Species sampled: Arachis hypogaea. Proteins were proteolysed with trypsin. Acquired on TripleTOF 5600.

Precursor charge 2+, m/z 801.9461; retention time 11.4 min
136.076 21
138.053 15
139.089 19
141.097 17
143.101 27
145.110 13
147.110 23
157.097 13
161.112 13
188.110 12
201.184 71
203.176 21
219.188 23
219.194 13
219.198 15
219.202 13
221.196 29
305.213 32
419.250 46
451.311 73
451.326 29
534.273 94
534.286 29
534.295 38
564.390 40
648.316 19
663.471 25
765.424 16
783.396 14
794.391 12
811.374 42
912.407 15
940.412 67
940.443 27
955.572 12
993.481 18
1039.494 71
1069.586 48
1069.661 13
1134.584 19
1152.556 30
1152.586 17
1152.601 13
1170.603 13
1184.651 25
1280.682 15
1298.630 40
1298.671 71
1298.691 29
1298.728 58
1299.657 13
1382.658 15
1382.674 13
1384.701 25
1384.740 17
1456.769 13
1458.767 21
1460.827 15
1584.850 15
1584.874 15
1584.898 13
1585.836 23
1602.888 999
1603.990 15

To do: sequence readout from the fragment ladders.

The precursor, m/z 801.9461 with charge state 2+, has neutral mass 1601.878 Da.

Here is the y series, read from the C-terminus and starting from water plus a proton (19.018):
y1 451.311: +432.293 = K(+304.21)
y2 564.390: +113.079 = L/I
y3 663.471: +99.081 = V
y5 955.572: +292.101 = a gap that could be E + Y
y? 1184.651: +229.079 = a gap that could be D + N
From the final y ion to the whole peptide (MH+): 418.23 = N with the terminal +304.21

Beginning at a proton (1.007), read the b ions from the N-terminus:
b1 419.250: +418.243 = N with the terminal +304.21
b2 534.286: +115.036 = D
b? 648.316: +114.030 = a mass that would fit N, or G + G
b? 811.374: +163.058 = Y
b? 1039.494: +228.120 = a gap that could be D + L/I, or E + V
b? 1152.586: +113.092 = L/I
Going from the last b ion to the whole peptide (MH+ minus water): 432.29 = K(+304.21)

From b 811.374, y 663.471 and the neutral mass: 129.05 = E

So far the sequence reads [iTRAQ8plex]-ND<gap 114.030>YEVLK[iTRAQ8plex], with masses in place of the unread parts. L = Leu or Ile.

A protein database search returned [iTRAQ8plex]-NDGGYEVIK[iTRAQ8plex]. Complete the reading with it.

114.030 = GG (calculated 114.043)
Calculated mass 1601.887 Da; observed 1601.878 Da.

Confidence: almost certain
Fragment ions: 136.08 (imm(Y)), 305.21 (tag ion), 419.25 (b1), 451.31 (y1), 534.29 (b2), 564.39 (y2), 648.32 (b4), 663.47 (y3), 811.37 (b5), 940.44 (b6), 955.57 (y5), 1039.49 (b7), 1134.58 (b8-H2O), 1152.59 (b8), 1184.65 (y8), 1602.89 (precursor)